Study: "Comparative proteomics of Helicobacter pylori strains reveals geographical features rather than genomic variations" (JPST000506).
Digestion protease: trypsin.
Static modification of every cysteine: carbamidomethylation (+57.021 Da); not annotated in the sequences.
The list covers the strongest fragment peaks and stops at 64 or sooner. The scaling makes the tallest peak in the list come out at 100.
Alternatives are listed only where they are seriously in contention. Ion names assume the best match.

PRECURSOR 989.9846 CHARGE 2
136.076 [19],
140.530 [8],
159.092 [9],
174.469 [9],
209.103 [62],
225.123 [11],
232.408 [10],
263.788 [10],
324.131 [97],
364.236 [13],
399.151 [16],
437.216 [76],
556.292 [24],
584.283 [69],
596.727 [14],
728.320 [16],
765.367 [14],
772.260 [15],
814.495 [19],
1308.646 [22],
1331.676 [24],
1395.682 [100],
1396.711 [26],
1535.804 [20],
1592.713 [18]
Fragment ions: y11 1395.682, b2 +AH 209.103, b3 +D 324.131, b4 +L 437.216, b5 +F 584.283, y11-CH4SO 1331.676, a5 556.292, imm. W 159.092
Best candidate: AHDLFPALWVCDLFM(ox)K [fairly high, 90%]
Chemical formula: C93H135N21O23S2
Calculated mass: 1977.9481 Da
Explained intensity: 64%
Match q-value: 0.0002
Protein: Ribonucleoside-diphosphate reductase subunit alpha (nrdA, Q9ZLF9)
Protein's organism: Helicobacter pylori
Precursor neutral mass: 1977.955 Da